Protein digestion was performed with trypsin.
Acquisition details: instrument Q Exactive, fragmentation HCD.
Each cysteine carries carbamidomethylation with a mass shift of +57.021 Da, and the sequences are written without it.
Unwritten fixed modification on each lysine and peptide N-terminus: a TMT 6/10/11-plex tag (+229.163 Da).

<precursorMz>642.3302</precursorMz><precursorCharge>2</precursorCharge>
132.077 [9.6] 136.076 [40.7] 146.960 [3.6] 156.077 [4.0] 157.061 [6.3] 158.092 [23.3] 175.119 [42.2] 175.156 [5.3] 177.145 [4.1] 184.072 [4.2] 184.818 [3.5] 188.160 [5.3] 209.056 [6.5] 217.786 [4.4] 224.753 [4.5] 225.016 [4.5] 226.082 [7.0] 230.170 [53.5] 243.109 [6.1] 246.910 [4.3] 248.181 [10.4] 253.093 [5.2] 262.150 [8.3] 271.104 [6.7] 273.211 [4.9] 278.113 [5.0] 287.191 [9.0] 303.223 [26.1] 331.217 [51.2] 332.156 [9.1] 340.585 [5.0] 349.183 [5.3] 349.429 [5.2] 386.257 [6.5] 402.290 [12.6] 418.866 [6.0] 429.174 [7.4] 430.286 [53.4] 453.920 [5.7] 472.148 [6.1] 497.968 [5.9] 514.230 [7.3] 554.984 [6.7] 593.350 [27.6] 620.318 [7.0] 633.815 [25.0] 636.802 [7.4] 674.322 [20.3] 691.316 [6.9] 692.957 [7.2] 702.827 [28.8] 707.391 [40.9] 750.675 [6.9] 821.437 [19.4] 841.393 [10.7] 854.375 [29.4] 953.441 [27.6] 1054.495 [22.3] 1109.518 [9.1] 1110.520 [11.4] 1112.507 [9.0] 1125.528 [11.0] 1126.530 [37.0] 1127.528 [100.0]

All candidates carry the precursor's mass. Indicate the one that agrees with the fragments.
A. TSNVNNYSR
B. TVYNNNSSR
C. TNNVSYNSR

Final answer: B, TVYNNNSSR. Matched b and y ion counts: 4 for A, 11 for B and 4 for C.

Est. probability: 0.99
Fragment annotation:
| m/z | ion |
|---|---|
| 136.076 | immonium Y |
| 158.092 | y1-17 |
| 175.119 | y1 |
| 230.170 | intact tag |
| 262.150 | y2 |
| 278.113 | internal YN |
| 303.223 | a1 |
| 331.217 | b1 |
| 332.156 | y3-17 |
| 349.183 | y3 |
| 402.290 | a2 |
| 430.286 | b2 |
| 593.350 | b3 |
| 633.815 | precursor-17^2+ |
| 691.316 | y6 |
| 707.391 | b4 |
| 821.437 | b5 |
| 854.375 | y7 |
| 953.441 | y8 |